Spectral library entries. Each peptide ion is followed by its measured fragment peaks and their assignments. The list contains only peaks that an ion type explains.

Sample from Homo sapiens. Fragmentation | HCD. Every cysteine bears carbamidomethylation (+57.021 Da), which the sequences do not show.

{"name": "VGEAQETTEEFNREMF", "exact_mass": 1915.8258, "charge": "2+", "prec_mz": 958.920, "mass": [157.098,187.072,200.104,201.088,258.110,286.141,329.146,357.178,386.168,468.211,485.237,582.273,696.317,715.326,771.829,772.332,810.863,843.386,949.915,950.413,972.427,1101.475,1202.519,1303.571,1414.608,1415.582,1432.613,1543.643,1560.671], "intensity": [20,19,20,11,39,39,12,32,13,10,23,21,34,10,9,11,27,51,9,16,49,45,70,100,12,13,73,12,35], "label": ["b2","internal GE","internal AQ","internal EA","internal QE","b3","internal EAQ","b4","internal GEAQ","b5-NH3","b5","y4","y5","b7","y12-H2O++","y12-NH3++","b14++","y6","precursor-H2O++","precursor-NH3++","y7","y8","y9","y10","y11-H2O","y11-NH3","y11","y12-NH3","y12"]}
Confidence: 99%